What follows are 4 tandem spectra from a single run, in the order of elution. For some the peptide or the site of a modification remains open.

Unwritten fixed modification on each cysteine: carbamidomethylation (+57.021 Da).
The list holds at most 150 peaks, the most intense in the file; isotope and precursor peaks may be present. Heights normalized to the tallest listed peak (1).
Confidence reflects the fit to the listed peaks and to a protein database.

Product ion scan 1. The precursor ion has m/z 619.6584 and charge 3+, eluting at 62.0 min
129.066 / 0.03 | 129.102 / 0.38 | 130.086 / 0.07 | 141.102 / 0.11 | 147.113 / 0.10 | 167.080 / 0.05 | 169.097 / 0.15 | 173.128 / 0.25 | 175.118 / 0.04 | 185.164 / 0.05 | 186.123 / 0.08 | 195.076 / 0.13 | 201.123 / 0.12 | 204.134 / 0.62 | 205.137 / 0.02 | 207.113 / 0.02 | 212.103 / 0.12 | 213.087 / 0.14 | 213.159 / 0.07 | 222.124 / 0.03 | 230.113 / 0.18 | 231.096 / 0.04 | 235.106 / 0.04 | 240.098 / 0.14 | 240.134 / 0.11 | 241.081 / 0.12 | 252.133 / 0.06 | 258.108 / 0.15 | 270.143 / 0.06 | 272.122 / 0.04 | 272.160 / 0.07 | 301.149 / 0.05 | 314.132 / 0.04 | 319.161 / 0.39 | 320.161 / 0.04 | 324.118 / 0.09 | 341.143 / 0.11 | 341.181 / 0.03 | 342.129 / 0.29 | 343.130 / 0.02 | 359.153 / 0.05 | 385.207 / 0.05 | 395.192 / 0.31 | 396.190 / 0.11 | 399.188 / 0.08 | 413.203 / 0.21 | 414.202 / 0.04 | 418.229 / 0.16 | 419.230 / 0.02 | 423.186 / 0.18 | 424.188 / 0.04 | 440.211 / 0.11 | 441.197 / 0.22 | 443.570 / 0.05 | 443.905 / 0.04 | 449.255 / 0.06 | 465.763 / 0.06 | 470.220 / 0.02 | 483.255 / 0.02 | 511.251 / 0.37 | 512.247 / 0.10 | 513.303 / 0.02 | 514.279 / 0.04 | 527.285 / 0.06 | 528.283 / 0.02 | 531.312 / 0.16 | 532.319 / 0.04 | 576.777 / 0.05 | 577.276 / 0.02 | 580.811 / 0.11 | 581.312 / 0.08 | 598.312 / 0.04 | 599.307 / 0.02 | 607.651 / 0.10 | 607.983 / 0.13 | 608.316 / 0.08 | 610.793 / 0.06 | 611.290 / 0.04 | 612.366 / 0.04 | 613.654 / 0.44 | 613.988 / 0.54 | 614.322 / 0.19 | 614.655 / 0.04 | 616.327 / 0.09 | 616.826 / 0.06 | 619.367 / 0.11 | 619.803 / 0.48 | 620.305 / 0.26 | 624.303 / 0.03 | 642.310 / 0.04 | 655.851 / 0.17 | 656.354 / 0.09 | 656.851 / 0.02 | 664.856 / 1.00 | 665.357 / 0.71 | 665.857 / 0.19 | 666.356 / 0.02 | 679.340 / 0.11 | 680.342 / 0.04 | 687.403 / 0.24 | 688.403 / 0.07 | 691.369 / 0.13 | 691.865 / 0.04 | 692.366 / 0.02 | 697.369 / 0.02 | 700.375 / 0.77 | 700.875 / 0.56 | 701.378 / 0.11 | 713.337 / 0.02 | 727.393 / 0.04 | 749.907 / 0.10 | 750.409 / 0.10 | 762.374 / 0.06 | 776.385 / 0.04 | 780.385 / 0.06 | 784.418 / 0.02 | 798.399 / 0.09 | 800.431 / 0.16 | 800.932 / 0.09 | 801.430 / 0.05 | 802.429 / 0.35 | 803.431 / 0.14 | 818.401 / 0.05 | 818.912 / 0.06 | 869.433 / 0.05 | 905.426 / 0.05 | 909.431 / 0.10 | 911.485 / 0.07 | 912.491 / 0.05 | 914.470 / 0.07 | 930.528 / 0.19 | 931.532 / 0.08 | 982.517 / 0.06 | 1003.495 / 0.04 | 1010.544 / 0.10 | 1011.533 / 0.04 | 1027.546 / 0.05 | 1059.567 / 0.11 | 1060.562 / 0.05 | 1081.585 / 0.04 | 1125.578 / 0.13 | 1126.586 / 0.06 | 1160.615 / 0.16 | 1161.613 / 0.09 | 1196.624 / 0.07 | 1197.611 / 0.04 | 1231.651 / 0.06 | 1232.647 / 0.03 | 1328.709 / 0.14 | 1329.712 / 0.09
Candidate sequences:
1. QETVAPATEKDGVLVDGK 99%
Elemental formula: C79H133N21O30; Theoretical neutral mass: 1855.9527 Da; Cleavages seen: 15 of 17; Measured neutral mass: 1855.953 Da
Fragment annotation: 147.113 (y1); 204.134 (y2); 319.161 (y3); 418.229 (y4); 531.312 (y5); 687.403 (y7); 802.429 (y8); 930.528 (y9); 465.763 (y9²⁺); 1059.567 (y10); 1160.615 (y11); 580.811 (y11²⁺); 1231.651 (y12); 616.327 (y12²⁺); 1328.709 (y13); 664.856 (y13²⁺); 700.375 (y14²⁺); 749.907 (y15²⁺); 800.431 (y16²⁺); 258.108 (b2); 359.153 (b3); 798.399 (b8); 129.102 (y1-H2O); 130.086 (y1-NH3); 186.123 (y2-H2O); 301.149 (y3-H2O); 513.303 (y5-H2O); 612.366 (y6-H2O); 784.418 (y8-H2O); 655.851 (y13-H2O²⁺); 691.369 (y14-H2O²⁺); 240.098 (b2-H2O); 241.081 (b2-NH3); 341.143 (b3-H2O); 342.129 (b3-NH3); 440.211 (b4-H2O); 441.197 (b4-NH3); 511.251 (b5-H2O); 679.340 (b7-H2O); 780.385 (b8-H2O); 909.431 (b9-H2O); 576.777 (b11-H2O²⁺); 818.912 (b16-NH3²⁺); 230.113 (a2); 613.654 (precursor-H2O³⁺); 141.102 (int(AP-CO)); 169.097 (int(AP)); 173.128 (int(TV-CO)); 185.164 (int(VL-CO)); 201.123 (int(TV)); 213.087 (int(ET-H2O)); 213.159 (int(VL)); 231.096 (int(ET)); 240.134 (int(APA)); 252.133 (int(PAT-H2O)); 270.143 (int(PAT)); 272.122 (int(DGV)); 272.160 (int(TVA)); 341.181 (int(APAT)); 385.207 (int(DGVL)); 399.188 (int(PATE)); 527.285 (int(PATEK)); 642.310 (int(PATEKD)); 205.137 (y2+i); 320.161 (y3+i); 343.130 (b3-NH3+i); 419.230 (y4+i); 532.319 (y5+i); 577.276 (b11-H2O²⁺+i); 581.312 (y11²⁺+i); 613.988 (precursor-H2O³⁺+i); 614.322 (precursor-H2O³⁺+2i); 614.655 (precursor-H2O³⁺+3i); 616.826 (y12²⁺+i); 656.354 (y13-H2O²⁺+i); 656.851 (y13-H2O²⁺+2i); 665.357 (y13²⁺+i); 665.857 (y13²⁺+2i); 666.356 (y13²⁺+3i); 680.342 (b7-H2O+i); 688.403 (y7+i); 691.865 (y14-H2O²⁺+i); 692.366 (y14-H2O²⁺+2i); 700.875 (y14²⁺+i); 701.378 (y14²⁺+2i); 750.409 (y15²⁺+i); 800.932 (y16²⁺+i); 801.430 (y16²⁺+2i); 803.431 (y8+i); 931.532 (y9+i); 1060.562 (y10+i); 1161.613 (y11+i); 1232.647 (y12+i); 1329.712 (y13+i)

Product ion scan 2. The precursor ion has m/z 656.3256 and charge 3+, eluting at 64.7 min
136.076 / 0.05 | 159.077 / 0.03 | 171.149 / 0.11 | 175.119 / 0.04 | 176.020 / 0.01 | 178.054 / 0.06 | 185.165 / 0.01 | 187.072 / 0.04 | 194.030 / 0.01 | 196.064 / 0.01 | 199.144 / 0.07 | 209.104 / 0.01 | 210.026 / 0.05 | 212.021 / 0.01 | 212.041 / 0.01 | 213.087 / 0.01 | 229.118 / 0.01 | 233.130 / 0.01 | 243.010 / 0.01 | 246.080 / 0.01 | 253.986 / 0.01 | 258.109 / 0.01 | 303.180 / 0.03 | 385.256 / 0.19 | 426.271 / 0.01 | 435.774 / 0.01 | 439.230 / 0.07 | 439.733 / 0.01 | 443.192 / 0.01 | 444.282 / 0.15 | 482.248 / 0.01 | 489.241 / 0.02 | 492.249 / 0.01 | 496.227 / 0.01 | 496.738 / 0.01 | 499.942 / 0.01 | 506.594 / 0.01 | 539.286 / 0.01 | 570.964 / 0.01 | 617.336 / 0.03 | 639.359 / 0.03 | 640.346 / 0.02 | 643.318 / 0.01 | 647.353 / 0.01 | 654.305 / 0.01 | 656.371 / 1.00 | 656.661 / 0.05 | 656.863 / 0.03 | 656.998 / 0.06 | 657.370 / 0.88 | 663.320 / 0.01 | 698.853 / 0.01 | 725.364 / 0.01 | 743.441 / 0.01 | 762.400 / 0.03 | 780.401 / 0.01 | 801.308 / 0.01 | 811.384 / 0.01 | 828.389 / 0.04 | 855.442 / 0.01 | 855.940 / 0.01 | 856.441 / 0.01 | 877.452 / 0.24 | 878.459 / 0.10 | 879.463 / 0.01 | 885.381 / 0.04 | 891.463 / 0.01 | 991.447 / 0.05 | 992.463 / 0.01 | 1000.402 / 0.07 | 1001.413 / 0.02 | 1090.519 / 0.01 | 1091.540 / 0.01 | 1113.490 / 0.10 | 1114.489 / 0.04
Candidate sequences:
1. N[+0.9840]AAADKAGQYVPYKGEQR 98%
Elemental formula: C85H131N25O29; Theoretical neutral mass: 1965.9545 Da; Cleavages seen: 11 of 17; Measured neutral mass: 1965.955 Da
Fragment annotation: 175.119 (y1); 303.180 (y2); 489.241 (y4); 617.336 (y5); 780.401 (y6); 877.452 (y7); 439.230 (y7²⁺); 762.400 (y13²⁺); 855.442 (y15²⁺); 187.072 (b2); 258.109 (b3); 828.389 (b9); 991.447 (b10); 496.227 (b10²⁺); 1090.519 (b11); 159.077 (a2); 136.076 (imm. Y); 439.733 (y7²⁺+i); 855.940 (y15²⁺+i); 856.441 (y15²⁺+2i); 878.459 (y7+i); 879.463 (y7+2i)

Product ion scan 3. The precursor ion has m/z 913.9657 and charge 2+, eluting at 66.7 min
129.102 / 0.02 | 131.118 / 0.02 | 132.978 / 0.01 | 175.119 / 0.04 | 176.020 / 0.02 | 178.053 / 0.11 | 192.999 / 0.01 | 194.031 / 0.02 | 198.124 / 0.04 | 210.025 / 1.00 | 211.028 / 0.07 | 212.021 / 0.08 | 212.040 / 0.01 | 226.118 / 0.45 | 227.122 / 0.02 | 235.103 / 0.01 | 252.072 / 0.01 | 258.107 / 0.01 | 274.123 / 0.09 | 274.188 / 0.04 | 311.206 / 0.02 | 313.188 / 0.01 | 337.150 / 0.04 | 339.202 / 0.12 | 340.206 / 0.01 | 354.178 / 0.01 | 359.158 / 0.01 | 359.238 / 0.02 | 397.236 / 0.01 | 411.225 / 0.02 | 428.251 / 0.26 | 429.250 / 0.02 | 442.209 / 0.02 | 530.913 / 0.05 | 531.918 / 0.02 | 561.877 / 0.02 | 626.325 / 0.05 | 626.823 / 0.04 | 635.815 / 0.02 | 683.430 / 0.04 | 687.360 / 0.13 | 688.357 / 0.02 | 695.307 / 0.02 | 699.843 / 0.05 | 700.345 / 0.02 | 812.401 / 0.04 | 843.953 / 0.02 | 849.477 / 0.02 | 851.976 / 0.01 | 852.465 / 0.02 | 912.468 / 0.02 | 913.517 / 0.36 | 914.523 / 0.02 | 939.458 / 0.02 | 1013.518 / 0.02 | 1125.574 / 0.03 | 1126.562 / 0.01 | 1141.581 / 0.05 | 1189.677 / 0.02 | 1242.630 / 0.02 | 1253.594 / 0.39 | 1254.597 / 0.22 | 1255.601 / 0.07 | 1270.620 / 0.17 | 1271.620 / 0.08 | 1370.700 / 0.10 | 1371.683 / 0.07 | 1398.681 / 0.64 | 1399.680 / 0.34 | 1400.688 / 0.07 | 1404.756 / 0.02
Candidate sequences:
1. LCSVARPQTQEQPQIA isolated at M+1 45%
2. LCSVARPQTQEQPQLA isolated at M+1 45%
The sequence fits with Ile and with Leu.
Measured neutral mass: 1825.917 Da (M+1 peak)
Fragment annotation for the leading candidate: 428.251 (y4); 274.123 (b2); 687.360 (b6); 1013.518 (b9); 1141.581 (b10); 1270.620 (b11); 635.815 (b11²⁺); 1398.681 (b12); 699.843 (b12²⁺); 812.401 (b14²⁺); 313.188 (y3-H2O); 411.225 (y4-NH3); 442.209 (b4-H2O); 1253.594 (b11-NH3); 1242.630 (a11); 198.124 (int(PQ-CO)); 226.118 (int(PQ)); 258.107 (int(QE)); 339.202 (int(PQI)); 354.178 (int(QPQ)); 359.158 (int(TQE)); 227.122 (int(PQ)+i); 340.206 (int(PQI)+i); 429.250 (y4+i); 688.357 (b6+i); 700.345 (b12²⁺+i); 1254.597 (b11-NH3+i); 1255.601 (b11-NH3+2i); 1271.620 (b11+i); 1399.680 (b12+i); 1400.688 (b12+2i)

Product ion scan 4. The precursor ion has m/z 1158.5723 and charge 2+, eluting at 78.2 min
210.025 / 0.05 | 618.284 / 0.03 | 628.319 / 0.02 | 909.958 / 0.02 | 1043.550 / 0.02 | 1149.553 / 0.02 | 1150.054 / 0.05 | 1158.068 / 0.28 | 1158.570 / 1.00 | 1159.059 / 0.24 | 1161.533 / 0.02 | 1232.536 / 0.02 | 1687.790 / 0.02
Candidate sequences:
1. KADEALGAAQKAQQTADEANER isolated at M+1 60%
2. another sequence or form 40%
Measured neutral mass: 2315.130 Da (M+1 peak)
Fragment annotation: 618.284 (y5); 1161.533 (y10); 1232.536 (y11); 1687.790 (y16); 628.319 (b6); 1149.553 (precursor-NH3²⁺); 1150.054 (precursor-NH3²⁺+i)

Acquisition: Derived from Pseudomonas aeruginosa PAO1. Conditions of this sample: strain: PAO1; material: cell lysate; medium: iron-starvation medium. The protease here was trypsin. Tandem mass spectra were obtained on Q Exactive.